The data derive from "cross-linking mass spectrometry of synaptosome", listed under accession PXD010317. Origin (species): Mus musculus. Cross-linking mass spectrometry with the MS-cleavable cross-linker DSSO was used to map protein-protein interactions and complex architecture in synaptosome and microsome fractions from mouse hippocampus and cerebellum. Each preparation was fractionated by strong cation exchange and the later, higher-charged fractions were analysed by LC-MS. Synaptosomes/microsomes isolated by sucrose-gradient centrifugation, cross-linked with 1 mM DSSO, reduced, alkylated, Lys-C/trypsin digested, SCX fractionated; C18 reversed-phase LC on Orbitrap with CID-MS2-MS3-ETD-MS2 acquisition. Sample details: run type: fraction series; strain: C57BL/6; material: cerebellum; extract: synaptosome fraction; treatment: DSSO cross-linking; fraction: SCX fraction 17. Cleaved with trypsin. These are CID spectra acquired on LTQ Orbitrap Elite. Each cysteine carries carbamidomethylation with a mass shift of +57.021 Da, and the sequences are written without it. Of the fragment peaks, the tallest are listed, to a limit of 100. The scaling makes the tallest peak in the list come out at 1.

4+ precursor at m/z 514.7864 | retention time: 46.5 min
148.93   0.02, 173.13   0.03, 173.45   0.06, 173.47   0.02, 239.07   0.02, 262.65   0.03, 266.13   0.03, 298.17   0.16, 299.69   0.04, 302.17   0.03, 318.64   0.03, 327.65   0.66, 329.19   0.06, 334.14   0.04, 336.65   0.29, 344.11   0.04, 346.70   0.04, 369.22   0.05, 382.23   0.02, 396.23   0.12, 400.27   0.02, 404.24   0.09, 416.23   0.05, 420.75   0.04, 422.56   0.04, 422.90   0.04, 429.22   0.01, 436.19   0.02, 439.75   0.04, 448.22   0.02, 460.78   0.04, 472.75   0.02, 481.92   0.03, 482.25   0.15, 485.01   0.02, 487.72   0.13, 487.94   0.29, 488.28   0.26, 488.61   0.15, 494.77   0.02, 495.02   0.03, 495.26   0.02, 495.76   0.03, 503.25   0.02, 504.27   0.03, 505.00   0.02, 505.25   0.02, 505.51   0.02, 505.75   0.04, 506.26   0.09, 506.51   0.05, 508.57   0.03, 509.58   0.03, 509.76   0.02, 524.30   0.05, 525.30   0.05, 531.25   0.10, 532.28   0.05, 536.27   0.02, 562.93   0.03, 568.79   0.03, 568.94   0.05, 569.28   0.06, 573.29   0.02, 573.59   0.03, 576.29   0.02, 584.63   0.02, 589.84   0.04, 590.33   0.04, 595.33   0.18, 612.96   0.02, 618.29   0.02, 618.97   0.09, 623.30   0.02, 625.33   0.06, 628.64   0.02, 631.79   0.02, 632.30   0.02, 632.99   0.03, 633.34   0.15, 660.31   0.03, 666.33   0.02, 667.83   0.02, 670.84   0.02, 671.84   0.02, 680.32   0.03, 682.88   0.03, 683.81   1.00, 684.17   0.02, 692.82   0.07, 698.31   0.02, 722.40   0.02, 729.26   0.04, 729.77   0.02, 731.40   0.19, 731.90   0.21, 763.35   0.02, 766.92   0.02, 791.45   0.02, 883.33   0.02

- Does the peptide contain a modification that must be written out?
  The answer is no.

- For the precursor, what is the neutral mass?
  By the relation M = (m/z − 1.00728) × 4, M is 2055.116 Da.

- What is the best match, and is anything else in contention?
  ARPAQAPVSEELPPSPKPGK
Confidence: 0.99

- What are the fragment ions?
  - y8^2, 404.24
- y9^2, 460.78
- y10^2, 525.30
- y12^2, 633.34
- y12^3, 422.56
- y13^2, 682.88
- y14^2, 731.40
- y14^3, 487.94
- y15^2, 766.92
- b5, 524.30
- b5^2, 262.65
- b6, 595.33
- b6^2, 298.17
- b7^2, 346.70
- b8, 791.45
- b9^2, 439.75
- b10^2, 504.27
- b11^2, 568.79
- b12^2, 625.33
- b10-18^2, 495.26
- y12^3 isotope, 422.90
- y14^2 isotope, 731.90

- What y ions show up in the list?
  y8, y9, y10, y12, y13, y14 and y15.

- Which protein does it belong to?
  WASH complex subunit 2 (Washc2, Q6PGL7), residues 374 to 393.

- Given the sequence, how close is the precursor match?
  Referenced to the computed m/z of 514.7851, the error is +2.5 ppm.